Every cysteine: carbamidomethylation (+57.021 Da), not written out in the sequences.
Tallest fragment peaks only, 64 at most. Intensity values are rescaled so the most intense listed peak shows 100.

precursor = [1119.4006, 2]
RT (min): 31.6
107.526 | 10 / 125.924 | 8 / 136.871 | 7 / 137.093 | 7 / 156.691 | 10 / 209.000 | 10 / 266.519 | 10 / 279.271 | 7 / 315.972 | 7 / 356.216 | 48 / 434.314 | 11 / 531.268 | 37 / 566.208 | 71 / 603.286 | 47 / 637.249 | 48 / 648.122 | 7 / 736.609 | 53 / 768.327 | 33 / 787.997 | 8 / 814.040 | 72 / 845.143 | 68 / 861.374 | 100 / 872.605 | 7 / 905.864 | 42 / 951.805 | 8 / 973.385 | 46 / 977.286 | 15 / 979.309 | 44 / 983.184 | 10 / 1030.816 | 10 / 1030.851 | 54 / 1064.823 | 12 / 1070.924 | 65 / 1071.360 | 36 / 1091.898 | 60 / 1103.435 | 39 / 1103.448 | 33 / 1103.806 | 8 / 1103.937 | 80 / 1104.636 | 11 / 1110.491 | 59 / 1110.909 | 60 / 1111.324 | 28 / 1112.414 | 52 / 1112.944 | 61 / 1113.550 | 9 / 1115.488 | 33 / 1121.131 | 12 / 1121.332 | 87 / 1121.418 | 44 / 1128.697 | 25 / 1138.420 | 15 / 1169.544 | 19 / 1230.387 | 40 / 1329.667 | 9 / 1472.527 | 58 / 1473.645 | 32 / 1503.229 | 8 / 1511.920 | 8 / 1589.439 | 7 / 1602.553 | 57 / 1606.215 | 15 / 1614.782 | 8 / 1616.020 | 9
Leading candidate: SCLLEEEEES[Phospho]GEEAAEAM[Oxidation]E
Confidence in the match: probable, 90%
Other possibilities: none found
Mods: phosphorylation on S10 and oxidation on M18 | Chemical formula: C84H133N20O45PS2 | Precursor error: -2.1 ppm | Cleavages seen: 3 of 18 | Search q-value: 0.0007 | Source protein: Ribonuclease P/MRP protein subunit POP5 (POP5, Q969H6) | Protein positions: 145-163 | Measured neutral mass: 2236.787 Da
Marked peaks:
107.526 | 10 [?] / 125.924 | 8 [?] / 136.871 | 7 [?] / 137.093 | 7 [?] / 156.691 | 10 [?] / 209.000 | 10 [?] / 266.519 | 10 [?] / 279.271 | 7 [?] / 315.972 | 7 [?] / 356.216 | 48 [?] / 434.314 | 11 [?] / 531.268 | 37 [?] / 566.208 | 71 [?] / 603.286 | 47 [b(5)+] / 637.249 | 48 [?] / 648.122 | 7 [?] / 736.609 | 53 [?] / 768.327 | 33 [?] / 787.997 | 8 [?] / 814.040 | 72 [?] / 845.143 | 68 [?] / 861.374 | 100 [b(7)+] / 872.605 | 7 [?] / 905.864 | 42 [?] / 951.805 | 8 [?] / 973.385 | 46 [?] / 977.286 | 15 [?] / 979.309 | 44 [?] / 983.184 | 10 [?] / 1030.816 | 10 [?] / 1030.851 | 54 [?] / 1064.823 | 12 [?] / 1070.924 | 65 [?] / 1071.360 | 36 [?] / 1091.898 | 60 [?] / 1103.435 | 39 [?] / 1103.448 | 33 [?] / 1103.806 | 8 [?] / 1103.937 | 80 [?] / 1104.636 | 11 [?] / 1110.491 | 59 [?] / 1110.909 | 60 [precursor-NH3++] / 1111.324 | 28 [?] / 1112.414 | 52 [?] / 1112.944 | 61 [?] / 1113.550 | 9 [?] / 1115.488 | 33 [?] / 1121.131 | 12 [?] / 1121.332 | 87 [?] / 1121.418 | 44 [?] / 1128.697 | 25 [?] / 1138.420 | 15 [?] / 1169.544 | 19 [?] / 1230.387 | 40 [y(11)-H2O+] / 1329.667 | 9 [?] / 1472.527 | 58 [b(12)+] / 1473.645 | 32 [?] / 1503.229 | 8 [?] / 1511.920 | 8 [?] / 1589.439 | 7 [?] / 1602.553 | 57 [?] / 1606.215 | 15 [?] / 1614.782 | 8 [?] / 1616.020 | 9 [?]

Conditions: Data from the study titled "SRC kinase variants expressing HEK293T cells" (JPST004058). Derived from Homo sapiens. Proteins were cut into peptides with trypsin.